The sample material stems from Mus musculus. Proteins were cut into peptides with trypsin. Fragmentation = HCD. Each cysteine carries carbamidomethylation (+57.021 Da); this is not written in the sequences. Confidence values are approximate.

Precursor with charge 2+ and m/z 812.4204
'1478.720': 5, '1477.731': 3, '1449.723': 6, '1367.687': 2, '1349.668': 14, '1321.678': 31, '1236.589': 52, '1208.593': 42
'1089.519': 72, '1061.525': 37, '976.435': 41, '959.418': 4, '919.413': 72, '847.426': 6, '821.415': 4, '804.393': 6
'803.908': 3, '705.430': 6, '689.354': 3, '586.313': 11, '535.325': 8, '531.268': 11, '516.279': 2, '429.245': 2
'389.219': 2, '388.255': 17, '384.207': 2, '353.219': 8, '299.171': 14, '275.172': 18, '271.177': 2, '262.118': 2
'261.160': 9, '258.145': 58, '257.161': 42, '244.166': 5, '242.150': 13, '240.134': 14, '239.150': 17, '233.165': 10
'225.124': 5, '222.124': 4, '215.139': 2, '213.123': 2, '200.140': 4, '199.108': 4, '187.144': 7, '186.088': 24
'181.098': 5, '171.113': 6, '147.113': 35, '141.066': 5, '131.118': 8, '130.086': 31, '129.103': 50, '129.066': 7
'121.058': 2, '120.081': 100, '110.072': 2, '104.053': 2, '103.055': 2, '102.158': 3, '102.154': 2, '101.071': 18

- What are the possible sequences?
  ANIMRMSDGLFLQK
Match confidence: 99%
Next best: nothing close

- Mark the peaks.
  101.071 imm(Q), 104.053 imm(M), 120.081 imm(F), 129.103 y(1)-H2O, 130.086 y(1)-NH3, 147.113 y(1), 171.113 internal GL, 186.088 b(2), 233.165 internal LF-CO, 242.150 internal LQ, 257.161 y(2)-H2O, 258.145 y(2)-NH3, 261.160 internal LF, 271.177 a(3), 275.172 y(2), 299.171 b(3), 388.255 y(3), 389.219 internal FLQ, 535.325 y(4), 586.313 b(5), 705.430 y(6), 803.908 p-NH3^2, 804.393 b(7), 919.413 b(8), 976.435 b(9), 1061.525 a(10), 1089.519 b(10), 1208.593 a(11), 1236.589 b(11), 1321.678 a(12), 1349.668 b(12), 1477.731 b(13)

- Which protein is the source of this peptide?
  Isocitrate dehydrogenase [NAD] subunit alpha, mitochondrial (Idh3a, Q9D6R2), residues 201 to 214.

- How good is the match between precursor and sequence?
  Error -0.6 ppm vs. calculated m/z 812.4209.

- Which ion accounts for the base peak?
  It is imm(F) at m/z 120.081: the immonium ion of phenylalanine.